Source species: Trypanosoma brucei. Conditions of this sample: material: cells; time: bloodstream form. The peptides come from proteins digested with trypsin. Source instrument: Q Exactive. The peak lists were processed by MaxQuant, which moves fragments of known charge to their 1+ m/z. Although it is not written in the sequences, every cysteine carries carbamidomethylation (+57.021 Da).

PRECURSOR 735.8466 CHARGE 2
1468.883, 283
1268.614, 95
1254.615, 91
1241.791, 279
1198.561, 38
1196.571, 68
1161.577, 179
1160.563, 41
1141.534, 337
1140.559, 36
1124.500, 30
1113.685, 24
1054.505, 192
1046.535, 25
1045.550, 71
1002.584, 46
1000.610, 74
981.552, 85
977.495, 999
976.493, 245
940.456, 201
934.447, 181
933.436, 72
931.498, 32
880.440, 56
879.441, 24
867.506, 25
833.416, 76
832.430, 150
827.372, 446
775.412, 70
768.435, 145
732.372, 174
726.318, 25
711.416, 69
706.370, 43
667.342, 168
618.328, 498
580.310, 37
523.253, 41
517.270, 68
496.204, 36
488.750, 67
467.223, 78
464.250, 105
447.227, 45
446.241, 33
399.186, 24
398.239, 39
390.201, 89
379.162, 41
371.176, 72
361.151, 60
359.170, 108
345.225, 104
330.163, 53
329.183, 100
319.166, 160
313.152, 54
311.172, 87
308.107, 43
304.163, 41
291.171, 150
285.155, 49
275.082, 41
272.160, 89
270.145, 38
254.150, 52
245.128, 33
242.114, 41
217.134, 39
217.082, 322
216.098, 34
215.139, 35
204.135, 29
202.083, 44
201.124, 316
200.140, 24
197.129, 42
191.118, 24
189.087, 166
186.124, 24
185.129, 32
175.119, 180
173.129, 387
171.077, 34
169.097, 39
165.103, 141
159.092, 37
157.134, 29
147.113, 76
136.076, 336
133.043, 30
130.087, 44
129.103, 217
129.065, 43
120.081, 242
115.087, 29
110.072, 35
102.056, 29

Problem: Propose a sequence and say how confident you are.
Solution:
* SELSNLCSLYER [99%]

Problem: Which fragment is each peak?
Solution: 175.119 y1, 304.163 y2, 467.223 y3, 580.310 y4, 667.342 y5, 827.372 y6, 940.456 y7, 1054.505 y8, 1141.534 y9, 1254.615 y10, 217.082 b2, 330.163 b3, 1124.500 y9-NH3, 399.186 b4-H2O, 189.087 a2, 102.056 imm. E, 133.043 imm. C(cam), 136.076 imm. Y

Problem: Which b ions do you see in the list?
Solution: b2 and b3.